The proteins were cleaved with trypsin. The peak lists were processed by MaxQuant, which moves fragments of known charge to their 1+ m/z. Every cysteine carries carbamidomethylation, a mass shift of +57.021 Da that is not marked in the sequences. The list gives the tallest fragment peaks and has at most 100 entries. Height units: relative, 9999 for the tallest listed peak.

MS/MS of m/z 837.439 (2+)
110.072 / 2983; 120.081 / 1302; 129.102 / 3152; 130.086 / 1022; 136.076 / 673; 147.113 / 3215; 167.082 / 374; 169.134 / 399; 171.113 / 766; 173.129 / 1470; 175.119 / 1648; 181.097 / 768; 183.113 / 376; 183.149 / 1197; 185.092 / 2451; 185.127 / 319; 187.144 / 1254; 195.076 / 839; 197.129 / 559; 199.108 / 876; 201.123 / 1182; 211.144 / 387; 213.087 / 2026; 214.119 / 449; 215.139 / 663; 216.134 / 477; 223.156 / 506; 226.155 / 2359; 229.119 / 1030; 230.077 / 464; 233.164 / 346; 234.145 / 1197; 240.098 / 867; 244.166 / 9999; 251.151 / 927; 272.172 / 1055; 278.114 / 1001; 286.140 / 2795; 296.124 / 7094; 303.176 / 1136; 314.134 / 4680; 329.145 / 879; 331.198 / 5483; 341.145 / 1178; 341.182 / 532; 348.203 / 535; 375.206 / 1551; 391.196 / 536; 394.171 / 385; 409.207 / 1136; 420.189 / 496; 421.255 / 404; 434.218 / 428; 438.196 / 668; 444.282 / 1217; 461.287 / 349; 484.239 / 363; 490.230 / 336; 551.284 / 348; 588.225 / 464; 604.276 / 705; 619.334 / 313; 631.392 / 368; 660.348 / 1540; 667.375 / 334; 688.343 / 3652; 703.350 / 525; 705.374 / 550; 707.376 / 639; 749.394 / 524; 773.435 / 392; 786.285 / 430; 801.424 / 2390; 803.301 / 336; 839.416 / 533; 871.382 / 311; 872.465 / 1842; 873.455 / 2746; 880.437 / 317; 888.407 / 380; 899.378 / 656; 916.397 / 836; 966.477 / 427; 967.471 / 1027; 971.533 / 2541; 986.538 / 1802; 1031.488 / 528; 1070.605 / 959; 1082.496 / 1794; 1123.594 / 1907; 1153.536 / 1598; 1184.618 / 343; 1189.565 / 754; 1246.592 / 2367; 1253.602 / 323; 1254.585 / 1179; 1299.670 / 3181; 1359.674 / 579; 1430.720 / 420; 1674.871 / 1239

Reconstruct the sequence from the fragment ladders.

Precursor record: m/z 837.439 | charge 2+ | neutral mass 1672.863 Da.

y series read C-terminus first; origin at water plus a proton (19.018):
y1 147.113: +128.095 = K
y2 244.166: +97.053 = P
y3 375.206: +131.040 = M
y4 490.230: +115.024 = D
y5 604.276: +114.046 = N
y6 703.350: +99.074 = V
y8 873.455: +170.105 = a gap consistent with A + V, or G + L/I
y9 986.538: +113.083 = L/I
y10 1123.594: +137.056 = H
Last y ion to MH+: 550.28 = unidentified residues

b series, N-terminal residue first, counted from a proton (1.007):
b? 240.098: +239.091 = unidentified residues
b? 341.145: +101.047 = T
b? 438.196: +97.051 = P
b? 551.284: +113.088 = L/I
b? 688.343: +137.059 = H
b? 801.424: +113.081 = L/I
b? 872.465: +71.041 = A
b? 971.533: +99.068 = V
b? 1070.605: +99.072 = V
b? 1299.670: +229.065 = a gap consistent with D + N
b? 1430.720: +131.050 = M
From the last b ion to the whole peptide (MH+ - H2O): 225.14 = a gap consistent with K + P

These singly charged ions give only part of the sequence: (239.091 Da)TPLHLAVVNDMPK. L is written for L/I.

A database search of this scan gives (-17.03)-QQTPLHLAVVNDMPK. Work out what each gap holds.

Gap 239.091 -> (-17.03)-QQ (239.091)
Calculated mass 1672.861 Da; observed 1672.863 Da.

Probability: 99%
Peak identities: imm(H) = 110.072, y(1)-H2O = 129.102, y(1)-NH3 = 130.086, y(1) = 147.113, y(2)-H2O = 226.155, b(2) = 240.098, y(2) = 244.166, int(VND) = 329.145, b(3) = 341.145, int(PLH) = 348.203, y(3) = 375.206, b(4)-H2O = 420.189, int(HLAV) = 421.255, b(4) = 438.196, int(PLHL) = 461.287, y(4) = 490.230, b(5) = 551.284, y(5) = 604.276, int(PLHLAV) = 631.392, a(6) = 660.348, y(12)(2+) = 667.375, b(6) = 688.343, y(6) = 703.350, a(7) = 773.435, b(7) = 801.424, b(8) = 872.465, y(8) = 873.455, b(9) = 971.533, y(9) = 986.538, b(10) = 1070.605, y(10) = 1123.594, b(12) = 1299.670, b(13) = 1430.720